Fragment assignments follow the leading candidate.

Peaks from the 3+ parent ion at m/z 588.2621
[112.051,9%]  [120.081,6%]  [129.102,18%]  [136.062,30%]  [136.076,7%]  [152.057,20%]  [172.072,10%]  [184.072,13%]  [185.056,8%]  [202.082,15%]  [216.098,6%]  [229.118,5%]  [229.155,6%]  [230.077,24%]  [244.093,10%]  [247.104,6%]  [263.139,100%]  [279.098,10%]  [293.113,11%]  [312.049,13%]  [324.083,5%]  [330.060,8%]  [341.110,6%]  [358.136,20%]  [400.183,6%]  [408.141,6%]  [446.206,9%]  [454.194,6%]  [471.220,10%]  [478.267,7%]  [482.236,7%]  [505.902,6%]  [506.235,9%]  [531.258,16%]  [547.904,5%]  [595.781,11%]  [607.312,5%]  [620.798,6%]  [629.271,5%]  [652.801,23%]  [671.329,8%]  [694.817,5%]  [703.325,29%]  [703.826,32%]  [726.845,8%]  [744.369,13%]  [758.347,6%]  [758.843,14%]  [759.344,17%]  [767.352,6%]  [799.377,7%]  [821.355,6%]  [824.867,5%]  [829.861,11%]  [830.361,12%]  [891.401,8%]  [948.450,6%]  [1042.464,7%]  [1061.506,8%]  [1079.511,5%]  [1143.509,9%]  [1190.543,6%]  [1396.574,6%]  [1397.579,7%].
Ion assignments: imm F 120.081, a2 202.082, internal-TN 216.098, b2 230.077, internal-DQ 244.093, y2 263.139, b3-NH3 341.110, b3 358.136, y7 2+ 446.206, y4 478.267, internal-HESK 482.236, y9 2+ 531.258, y10 2+ 595.781, y5 607.312, y11-CH4SO 2+ 620.798, y11 2+ 652.801, y12-CH4SO 2+ 671.329, y12-NH3 2+ 694.817, y12 2+ 703.325, y12 2+ iso1 703.826, y6 744.369, y13-H2O 2+ 758.347, y13-NH3 2+ 758.843, y13-NH3 2+ iso1 759.344, y13 2+ 767.352, y14 2+ 824.867, y7 891.401, y9 1061.506, y10 1190.543
Plausible peptides: {"NDQTNEGIM(ox)HESKPF": "near certain"}
Molecular formula: C73H111N21O28S; Error: +0.9 ppm; Explained intensity: 57%; Backbone bonds with an ion: 11 of 14; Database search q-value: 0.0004; Source protein: Carbamoyl-phosphate synthase [ammonia], mitochondrial (CPS1, P31327); Species: Homo sapiens

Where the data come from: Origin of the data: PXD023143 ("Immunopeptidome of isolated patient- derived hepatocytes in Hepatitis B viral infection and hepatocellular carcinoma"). The sample originates from Homo sapiens. Digestion enzyme: none used. Fragmentation was carried out by HCD, with Orbitrap Fusion Lumos as the instrument.